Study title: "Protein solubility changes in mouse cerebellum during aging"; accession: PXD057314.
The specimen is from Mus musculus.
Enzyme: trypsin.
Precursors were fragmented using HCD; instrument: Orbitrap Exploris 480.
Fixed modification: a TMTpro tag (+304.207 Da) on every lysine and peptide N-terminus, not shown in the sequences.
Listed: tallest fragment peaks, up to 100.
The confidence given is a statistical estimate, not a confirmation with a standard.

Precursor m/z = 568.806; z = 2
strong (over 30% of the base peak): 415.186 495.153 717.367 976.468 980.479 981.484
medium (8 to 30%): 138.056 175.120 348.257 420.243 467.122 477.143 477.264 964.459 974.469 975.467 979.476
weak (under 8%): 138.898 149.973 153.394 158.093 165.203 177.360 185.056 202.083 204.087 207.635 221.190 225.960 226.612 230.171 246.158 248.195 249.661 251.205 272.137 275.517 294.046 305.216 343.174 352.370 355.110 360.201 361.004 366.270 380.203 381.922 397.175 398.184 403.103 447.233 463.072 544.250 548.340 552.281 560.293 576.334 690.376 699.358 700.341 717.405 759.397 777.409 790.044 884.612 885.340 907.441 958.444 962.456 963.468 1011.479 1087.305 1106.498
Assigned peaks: y(7) (717.367); y(1) (175.120); b(1) (420.243); b(2) (477.264); b(3) (576.334); y(7)-NH3 (700.341); y(2)-NH3 (272.137); b(5) (777.409); y(1)-NH3 (158.093); b(5)-H2O (759.397); y(3) (360.201); y(7)-H2O (699.358); y(5)-NH3 (544.250); y(3)-NH3 (343.174); parent-NH3^2 (560.293); b(4) (690.376); y(4) (447.233); tag ion (305.216); a(3) (548.340)
Putative peptide: DGVNSANR
Estimated confidence: very strong, 98%
Chemical formula: C39[13C]7H78N14[15N]2O17
Calculated mass: 1135.5906 Da
Backbone bonds with an ion: 6 of 7
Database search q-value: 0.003
Protein: Phosphatidylinositide phosphatase SAC2 (Inpp5f, Q8CDA1)
Taxon: Mus musculus